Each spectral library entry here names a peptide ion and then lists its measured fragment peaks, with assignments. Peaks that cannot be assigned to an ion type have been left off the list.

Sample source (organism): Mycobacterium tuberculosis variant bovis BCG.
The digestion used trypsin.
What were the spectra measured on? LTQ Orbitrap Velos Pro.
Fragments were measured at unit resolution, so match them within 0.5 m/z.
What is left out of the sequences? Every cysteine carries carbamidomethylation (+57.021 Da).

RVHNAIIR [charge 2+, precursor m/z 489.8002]
```text
158.07  8.6 (y1-NH3)
175.08  40.6 (y1)
271.22  7.0 (y2-NH3)
362.35  8.7 (y6++)
454.36  19.9 (y4-H2O)
472.30  100.0 (y4)
473.25  29.9 (y4 M+1)
480.44  52.2 (parent-H2O++)
578.44  8.4 (b5)
691.45  23.6 (b6)
692.41  8.1 (b6 M+1)
723.48  16.6 (y6)
804.52  34.7 (b7)
822.53  14.5 (y7)
```
Probability: 0.98

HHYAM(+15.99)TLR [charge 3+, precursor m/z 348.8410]
```text
136.05  9.1 (imm(Y))
175.11  13.1 (y1)
219.67  14.2 (b3++ or b5+++)
255.19  71.3 (b4++)
268.57  8.7 (y4++)
275.13  31.8 (b2)
288.24  16.2 (y2)
304.22  10.4 (y5++)
342.86  100.0 (parent-H2O+++)
376.90  14.4 (y6-H2O++)
379.23  5.6 (b6++)
385.81  15.8 (y6++)
389.32  72.6 (y3)
390.29  11.9 (y3 M+1)
420.22  10.9 (b3-H2O)
421.28  3.6 (b3-H2O M+1)
438.23  27.5 (b3)
439.23  6.4 (b3 M+1)
454.32  6.3 (y7++)
509.29  25.5 (b4)
510.35  8.3 (b4 M+1)
518.33  25.5 (y4-H2O)
536.34  51.1 (y4)
537.35  10.6 (y4 M+1)
607.37  3.2 (y5)
```
Probability: 0.99